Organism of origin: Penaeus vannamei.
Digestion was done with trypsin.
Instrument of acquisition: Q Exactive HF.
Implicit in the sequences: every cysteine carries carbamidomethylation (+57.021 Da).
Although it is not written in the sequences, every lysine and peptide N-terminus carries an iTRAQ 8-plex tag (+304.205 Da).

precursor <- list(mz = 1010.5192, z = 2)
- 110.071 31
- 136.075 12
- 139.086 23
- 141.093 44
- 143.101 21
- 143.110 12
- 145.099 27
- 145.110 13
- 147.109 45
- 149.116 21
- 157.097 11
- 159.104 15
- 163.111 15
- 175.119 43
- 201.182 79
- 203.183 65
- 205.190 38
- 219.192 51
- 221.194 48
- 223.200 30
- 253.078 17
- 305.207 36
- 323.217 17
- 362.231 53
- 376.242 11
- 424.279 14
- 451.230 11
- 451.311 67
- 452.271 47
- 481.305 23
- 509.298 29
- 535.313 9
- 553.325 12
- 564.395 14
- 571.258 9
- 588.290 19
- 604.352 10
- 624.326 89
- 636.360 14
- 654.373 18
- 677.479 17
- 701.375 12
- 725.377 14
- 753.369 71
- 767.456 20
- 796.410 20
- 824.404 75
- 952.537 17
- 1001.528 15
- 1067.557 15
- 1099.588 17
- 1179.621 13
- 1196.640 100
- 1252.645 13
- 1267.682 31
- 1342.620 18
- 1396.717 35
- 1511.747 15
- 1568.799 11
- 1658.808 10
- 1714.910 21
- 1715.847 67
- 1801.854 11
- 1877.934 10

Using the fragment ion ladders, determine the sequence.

Precursor m/z 1010.5192 at 2+ works out to 2019.024 Da neutral mass.

y-ion ladder, read starting at the C-terminus, from H2O plus a proton (19.018):
y1 175.119: +156.101 = R
y3 451.230: +276.111 = a mass that would fit E + F
y4 588.290: +137.060 = H
y5 701.375: +113.085 = L/I
y(n) 1099.588: +398.213 = an unread stretch
y(n) 1196.640: +97.052 = P
y(n) 1267.682: +71.042 = A
y(n) 1396.717: +129.035 = E
y(n) 1511.747: +115.030 = D
y(n) 1658.808: +147.061 = F
Gap between the last y ion and the whole peptide (MH+): 361.22 = G with the terminal +304.21

The b ions, taken from the N-terminus, build up from a proton (1.007):
b1 362.231: +361.224 = G with the terminal +304.21
b2 509.298: +147.067 = F
b3 624.326: +115.028 = D
b4 753.369: +129.043 = E
b5 824.404: +71.035 = A

So far the sequence reads GFDEAP<gap 398.213>LH<gap 276.111>R, with masses in place of the unread parts. I and L are not distinguished.

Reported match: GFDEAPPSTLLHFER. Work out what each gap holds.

398.213: PSTL, 398.217 by calculation
276.111: FE, 276.111 by calculation
Its calculated mass is 2019.037 Da, and the precursor gives 2019.024.

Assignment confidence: 0.99
Peak identities: y_1 = 175.12, y_3 = 451.23, y_4 = 588.29, y_5 = 701.38, y_9 = 1099.59, y_10 = 1196.64, y_11 = 1267.68, y_12 = 1396.72, y_13 = 1511.75, y_14 = 1658.81, b_1 = 362.23, b_2 = 509.30, b_3 = 624.33, b_4 = 753.37, b_5 = 824.40, y_4-NH3 = 571.26, y_10-NH3 = 1179.62, a_2 = 481.31, a_4 = 725.38, a_5 = 796.41, precursor-H2O 2+ = 1001.53, immonium H = 110.07
Another precursor seems to contribute: FTTIGQDCDILK/2 at m/z 1010.05, with b_2 = 553.33, b_3 = 654.37, b_4 = 767.46, b_6 = 952.54, y_8 = 1252.65, b_9 = 1342.62, b_11 = 1568.80